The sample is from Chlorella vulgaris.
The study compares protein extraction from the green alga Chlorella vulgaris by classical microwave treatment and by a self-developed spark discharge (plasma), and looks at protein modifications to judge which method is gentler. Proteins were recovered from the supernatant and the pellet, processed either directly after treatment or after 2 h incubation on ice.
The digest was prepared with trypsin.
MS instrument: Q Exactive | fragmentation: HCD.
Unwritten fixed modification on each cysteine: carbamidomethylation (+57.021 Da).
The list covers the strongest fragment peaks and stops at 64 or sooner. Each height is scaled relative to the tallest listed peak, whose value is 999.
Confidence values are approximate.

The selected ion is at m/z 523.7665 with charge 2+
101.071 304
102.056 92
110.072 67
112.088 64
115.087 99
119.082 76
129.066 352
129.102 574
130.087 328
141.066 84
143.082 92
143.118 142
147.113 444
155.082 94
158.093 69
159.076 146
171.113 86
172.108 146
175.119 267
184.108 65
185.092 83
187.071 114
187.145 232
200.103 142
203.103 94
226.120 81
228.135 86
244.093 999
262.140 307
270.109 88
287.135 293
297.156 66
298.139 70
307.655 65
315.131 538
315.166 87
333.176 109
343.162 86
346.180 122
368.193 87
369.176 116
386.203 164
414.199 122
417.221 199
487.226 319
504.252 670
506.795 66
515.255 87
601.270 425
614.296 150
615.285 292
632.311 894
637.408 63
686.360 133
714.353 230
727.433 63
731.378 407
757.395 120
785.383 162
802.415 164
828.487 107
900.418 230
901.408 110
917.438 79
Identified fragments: {"112.09": "imm. R-NH3", "129.10": "y1-H2O", "130.09": "y1-NH3", "147.11": "y1", "262.14": "y2", "315.17": "y3-H2O", "333.18": "y3", "343.16": "internal DNL", "414.20": "internal DNLA", "487.23": "b4", "515.26": "precursor-NH3++", "601.27": "b5", "686.36": "a6", "714.35": "b6", "757.40": "a7", "785.38": "b7", "900.42": "b8"}
Best match: RNTDNLADK - 0.99
PTMs: none
Elemental formula: C41H71N15O17
Calculated monoisotopic mass: 1045.5152 Da
Share of listed intensity explained: 30%
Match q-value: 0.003
Measured neutral mass: 1045.518 Da